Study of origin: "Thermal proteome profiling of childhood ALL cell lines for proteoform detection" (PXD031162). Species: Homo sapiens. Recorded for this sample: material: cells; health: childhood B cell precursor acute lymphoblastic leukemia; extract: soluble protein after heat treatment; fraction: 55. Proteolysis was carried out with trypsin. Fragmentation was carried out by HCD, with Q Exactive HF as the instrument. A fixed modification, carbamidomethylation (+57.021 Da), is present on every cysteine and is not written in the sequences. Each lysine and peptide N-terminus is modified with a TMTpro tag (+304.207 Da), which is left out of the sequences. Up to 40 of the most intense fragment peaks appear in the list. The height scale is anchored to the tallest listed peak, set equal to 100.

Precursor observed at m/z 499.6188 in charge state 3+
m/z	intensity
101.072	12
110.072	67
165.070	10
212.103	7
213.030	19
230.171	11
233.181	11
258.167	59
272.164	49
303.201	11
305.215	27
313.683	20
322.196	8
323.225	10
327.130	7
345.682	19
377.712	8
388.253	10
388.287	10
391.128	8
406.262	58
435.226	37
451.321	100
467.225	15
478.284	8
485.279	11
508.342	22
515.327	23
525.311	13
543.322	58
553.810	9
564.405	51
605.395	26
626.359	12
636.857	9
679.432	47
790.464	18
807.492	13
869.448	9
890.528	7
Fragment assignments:
451.321  y1 +K
564.405  y2 +L
679.432  y3 +D
807.492  y4 +Q
406.262  b1 +T
543.322  b2 +H
272.164  b2++
345.682  b3++ +M(+15.99)
467.225  b5++ +QD
790.464  y4-NH3
890.528  y5-CH4SO
525.311  b2-H2O
626.359  b3-CH4SO
869.448  b5-CH4SO
515.327  a2
478.284  precursor-CH4SO+++
391.128  M(+15.99)QD internal
101.072  Imm-Q
110.072  Imm-H
305.215  tag ion
Top candidate: THM(+15.99)QDLK
Chance of being right: 99%
Other candidates: none
Modified residues: oxidation on M3; Elemental formula: C52[13C]14H111N13[15N]4O19S; Theoretical neutral mass: 1495.8314 Da; Precursor error: +2.1 ppm; Explained intensity: 66%; Observed mass: 1495.835 Da